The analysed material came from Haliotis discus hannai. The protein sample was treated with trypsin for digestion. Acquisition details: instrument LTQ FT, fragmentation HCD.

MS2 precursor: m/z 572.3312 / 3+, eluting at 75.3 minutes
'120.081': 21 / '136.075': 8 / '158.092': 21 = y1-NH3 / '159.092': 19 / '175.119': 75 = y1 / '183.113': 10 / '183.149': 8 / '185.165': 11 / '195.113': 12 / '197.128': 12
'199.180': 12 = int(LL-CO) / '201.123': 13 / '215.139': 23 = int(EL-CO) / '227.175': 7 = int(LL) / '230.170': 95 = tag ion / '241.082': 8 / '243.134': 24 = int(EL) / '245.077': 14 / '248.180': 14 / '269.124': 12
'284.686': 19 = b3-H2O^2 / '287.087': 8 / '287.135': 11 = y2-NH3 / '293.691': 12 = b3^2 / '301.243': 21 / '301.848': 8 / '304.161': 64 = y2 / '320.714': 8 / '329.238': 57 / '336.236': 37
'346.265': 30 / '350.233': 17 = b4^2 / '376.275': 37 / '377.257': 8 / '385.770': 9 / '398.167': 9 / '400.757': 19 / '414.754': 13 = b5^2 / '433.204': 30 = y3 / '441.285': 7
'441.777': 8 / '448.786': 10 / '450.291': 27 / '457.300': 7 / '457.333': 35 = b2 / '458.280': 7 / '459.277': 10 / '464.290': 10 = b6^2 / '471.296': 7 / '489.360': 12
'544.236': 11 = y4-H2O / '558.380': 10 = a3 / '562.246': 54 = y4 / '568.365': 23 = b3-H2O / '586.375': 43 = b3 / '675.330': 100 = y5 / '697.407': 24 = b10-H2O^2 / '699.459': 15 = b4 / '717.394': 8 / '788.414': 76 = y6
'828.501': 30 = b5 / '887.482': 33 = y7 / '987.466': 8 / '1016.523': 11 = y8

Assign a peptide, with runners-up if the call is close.
VK(tmt)ELEVLLEEER
Match confidence: almost certain, 99%

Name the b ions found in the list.
b2, b3, b4, b5 and b6.

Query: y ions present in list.
y1, y2, y3, y4, y5, y6, y7 and y8.